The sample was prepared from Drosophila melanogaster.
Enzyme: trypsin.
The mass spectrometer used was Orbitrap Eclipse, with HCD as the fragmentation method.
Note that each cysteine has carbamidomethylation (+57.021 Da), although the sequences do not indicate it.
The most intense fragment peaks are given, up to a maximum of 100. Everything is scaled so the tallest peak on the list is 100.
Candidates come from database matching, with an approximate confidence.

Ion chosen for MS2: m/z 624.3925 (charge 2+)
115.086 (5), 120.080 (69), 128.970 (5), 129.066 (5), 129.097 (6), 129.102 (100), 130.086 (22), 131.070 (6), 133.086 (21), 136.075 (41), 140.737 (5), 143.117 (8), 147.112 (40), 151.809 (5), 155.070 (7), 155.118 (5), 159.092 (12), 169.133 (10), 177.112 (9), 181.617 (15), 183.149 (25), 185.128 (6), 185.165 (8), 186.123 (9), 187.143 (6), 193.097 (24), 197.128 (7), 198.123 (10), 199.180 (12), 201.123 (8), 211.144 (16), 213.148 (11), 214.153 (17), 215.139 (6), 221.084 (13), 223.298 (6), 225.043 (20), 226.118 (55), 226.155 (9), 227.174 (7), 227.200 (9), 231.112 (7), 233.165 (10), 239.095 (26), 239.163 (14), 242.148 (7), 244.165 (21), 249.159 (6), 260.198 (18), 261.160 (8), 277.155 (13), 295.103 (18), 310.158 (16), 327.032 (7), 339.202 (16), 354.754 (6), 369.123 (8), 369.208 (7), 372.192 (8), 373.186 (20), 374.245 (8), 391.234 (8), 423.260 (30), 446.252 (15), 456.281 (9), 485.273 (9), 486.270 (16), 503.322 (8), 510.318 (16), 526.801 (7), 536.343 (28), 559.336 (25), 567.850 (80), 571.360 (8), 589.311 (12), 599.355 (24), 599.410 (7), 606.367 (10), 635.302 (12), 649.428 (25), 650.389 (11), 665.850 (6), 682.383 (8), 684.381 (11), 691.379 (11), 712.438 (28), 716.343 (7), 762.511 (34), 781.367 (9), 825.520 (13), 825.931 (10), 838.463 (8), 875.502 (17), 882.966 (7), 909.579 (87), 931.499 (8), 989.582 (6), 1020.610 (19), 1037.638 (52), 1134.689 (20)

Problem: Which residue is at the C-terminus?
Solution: Lysine (K)

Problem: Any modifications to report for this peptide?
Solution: The answer is no.

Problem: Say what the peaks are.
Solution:
- 147.112: y1
- 260.198: y2
- 423.260: y3
- 536.343: y4
- 649.428: y5
- 762.511: y6
- 909.579: y7
- 1037.638: y8
- 1134.689: y9
- 567.850: y9^2
- 211.144: b2
- 339.202: b3
- 486.270: b4
- 599.355: b5
- 712.438: b6
- 825.520: b7
- 129.102: y1-H2O
- 130.086: y1-NH3
- 1020.610: y8-NH3
- 559.336: y9-NH3^2
- 183.149: a2
- 571.360: a5
- 198.123: internal-PQ-CO
- 199.180: internal-II-CO
- 226.118: internal-PQ
- 227.174: internal-II
- 233.165: internal-FI-CO
- 249.159: internal-LY-CO
- 261.160: internal-FI
- 277.155: internal-LY
- 373.186: internal-PQF
- 374.245: internal-FII
- 503.322: internal-IILY
- 120.080: imm. F
- 136.075: imm. Y

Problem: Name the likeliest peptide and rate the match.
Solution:
* LPQFIILYIK 99%

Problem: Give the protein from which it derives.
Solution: Ubiquitin carboxyl-terminal hydrolase 39 (Usp39, Q9VWP1), residues 380 to 389.